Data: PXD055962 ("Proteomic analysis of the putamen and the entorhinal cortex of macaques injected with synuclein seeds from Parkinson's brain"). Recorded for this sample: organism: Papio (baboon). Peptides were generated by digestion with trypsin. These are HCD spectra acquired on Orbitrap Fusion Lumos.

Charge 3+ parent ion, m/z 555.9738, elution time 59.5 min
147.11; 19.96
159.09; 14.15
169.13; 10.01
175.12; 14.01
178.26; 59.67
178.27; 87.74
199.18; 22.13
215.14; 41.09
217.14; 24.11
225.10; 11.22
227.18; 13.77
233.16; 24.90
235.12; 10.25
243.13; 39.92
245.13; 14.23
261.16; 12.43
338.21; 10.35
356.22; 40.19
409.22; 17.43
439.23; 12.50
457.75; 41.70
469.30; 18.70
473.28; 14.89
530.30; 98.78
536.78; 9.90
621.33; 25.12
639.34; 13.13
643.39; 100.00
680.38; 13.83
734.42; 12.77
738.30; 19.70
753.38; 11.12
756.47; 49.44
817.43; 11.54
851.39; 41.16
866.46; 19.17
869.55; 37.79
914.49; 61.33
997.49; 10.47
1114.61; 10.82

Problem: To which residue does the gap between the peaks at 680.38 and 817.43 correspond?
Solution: Here the gap is 137.05, a match for histidine (H) with its residue mass of 137.06.

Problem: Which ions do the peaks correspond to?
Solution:
y1 +K 147.11
y5 680.38
y6 +H 817.43
y6^2 409.22
y7 +P 914.49
y7^2 457.75
y9 +SI 1114.61
b2 +HS 225.10
b4 +TL 439.23
b6 +IS 639.34
b6-18 621.33
b7-18 734.42
Imm-W 159.09

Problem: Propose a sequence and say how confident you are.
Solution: HSTLISIPHSFLWK, confident, 99%
Probably mixed in: ELLIIGGVAAR/2 at m/z 556.34, with y1 175.12, b2 243.13, b3 356.22, b4 469.30, y5 473.28, y6 530.30, y7 643.39, y8 756.47, y9 869.55